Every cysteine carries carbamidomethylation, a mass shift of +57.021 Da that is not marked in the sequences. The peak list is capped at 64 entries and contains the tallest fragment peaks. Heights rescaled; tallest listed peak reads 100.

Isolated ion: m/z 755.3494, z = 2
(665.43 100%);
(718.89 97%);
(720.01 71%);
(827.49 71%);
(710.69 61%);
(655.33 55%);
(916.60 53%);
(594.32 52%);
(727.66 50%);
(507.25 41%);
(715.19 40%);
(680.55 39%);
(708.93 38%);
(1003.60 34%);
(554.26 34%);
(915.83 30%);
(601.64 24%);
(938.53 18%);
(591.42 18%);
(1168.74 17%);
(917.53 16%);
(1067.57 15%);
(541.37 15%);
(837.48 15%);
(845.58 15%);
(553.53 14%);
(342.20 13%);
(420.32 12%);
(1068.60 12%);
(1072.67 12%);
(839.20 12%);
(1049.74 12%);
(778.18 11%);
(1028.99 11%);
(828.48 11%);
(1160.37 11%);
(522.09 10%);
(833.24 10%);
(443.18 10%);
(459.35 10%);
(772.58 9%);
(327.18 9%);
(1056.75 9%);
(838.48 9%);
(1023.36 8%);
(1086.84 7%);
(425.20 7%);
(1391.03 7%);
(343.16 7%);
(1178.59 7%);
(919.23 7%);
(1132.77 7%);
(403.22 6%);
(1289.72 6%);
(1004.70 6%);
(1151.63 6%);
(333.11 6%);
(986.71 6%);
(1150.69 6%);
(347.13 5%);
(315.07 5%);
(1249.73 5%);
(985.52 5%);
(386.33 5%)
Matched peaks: 420.32 is y4; 507.25 is y5 +S; 594.32 is y6 +S; 665.43 is y7 +A; 837.48 is y9 +TA; 938.53 is y10 +T; 1067.57 is y11 +E; 1168.74 is y12 +T; 342.20 is b3 +(ac)-AEV; 443.18 is b4 +T; 845.58 is b8; 916.60 is b9 +A; 1003.60 is b10 +S; 403.22 is y4-NH3; 1150.69 is y12-H2O; 1151.63 is y12-NH3; 1249.73 is y13-H2O; 425.20 is b4-H2O; 554.26 is b5-H2O; 655.33 is b6-H2O; 827.49 is b8-H2O; 985.52 is b10-H2O; 1072.67 is b11-H2O; 1289.72 is b13-NH3; 828.48 is b8-H2O iso1; 838.48 is y9 iso1; 917.53 is b9 iso1; 1004.70 is b10 iso1; 1068.60 is y11 iso1
Peptide: (ac)-AEVTETTAASSSEGK
Estimated probability: 99%
Mods: acetylation on the N-terminus
Formula: C60H100N16O29
Share of listed intensity explained: 49%
Bond coverage: 8 of 14

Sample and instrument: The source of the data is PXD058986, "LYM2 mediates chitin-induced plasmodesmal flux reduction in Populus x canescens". The material is from Populus tremula x Populus alba. Sample details: strain: INRA 717-1B4; material: leaf; extract: chitin bead affinity pull-down, SDS-PAGE gel slice in-gel tryptic digest. The digest was prepared with trypsin. Instrument used: LTQ Orbitrap Velos. Fragment masses are of low resolution, good to about 0.5 m/z.